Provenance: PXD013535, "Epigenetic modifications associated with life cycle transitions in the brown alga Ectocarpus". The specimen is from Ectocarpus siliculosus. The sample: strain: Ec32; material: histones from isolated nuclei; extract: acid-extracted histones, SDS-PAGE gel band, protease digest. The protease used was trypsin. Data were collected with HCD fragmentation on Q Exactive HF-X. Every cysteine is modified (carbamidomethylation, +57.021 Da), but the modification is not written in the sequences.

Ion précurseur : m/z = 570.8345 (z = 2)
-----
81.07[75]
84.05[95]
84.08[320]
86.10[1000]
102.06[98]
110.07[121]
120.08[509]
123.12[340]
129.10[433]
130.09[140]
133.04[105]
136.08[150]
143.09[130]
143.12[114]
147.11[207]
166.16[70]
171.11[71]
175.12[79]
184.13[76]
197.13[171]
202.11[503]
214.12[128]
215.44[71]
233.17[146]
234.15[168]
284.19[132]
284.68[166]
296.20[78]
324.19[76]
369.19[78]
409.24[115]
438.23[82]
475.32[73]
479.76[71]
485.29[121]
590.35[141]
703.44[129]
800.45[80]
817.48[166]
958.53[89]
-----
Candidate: (pyro)-QLVNLDKLSK
Probability correct: 99%
Other possibilities: none close
PTMs: cyclisation to pyroglutamate on the N-terminus
Chemical formula: C51H89N13O16
Precursor error: -0.5 ppm
Intensity explained: 49%
Cleavages seen: 6 of 9
Protein's organism: Ectocarpus siliculosus
Measured neutral mass: 1139.654 Da
Peak identities: 86.10 = immonium L/I | 129.10 = y1-H2O | 84.08 = immonium K-NH3 | 147.11 = y1 | 197.13 = a2 | 234.15 = y2 | 817.48 = y7 | 590.35 = y5 | 130.09 = y1-NH3 | 703.44 = y6 | 409.24 = y7^2+ | 84.05 = a1 | 438.23 = b4 | 800.45 = y7-NH3 | 296.20 = a3 | 475.32 = y4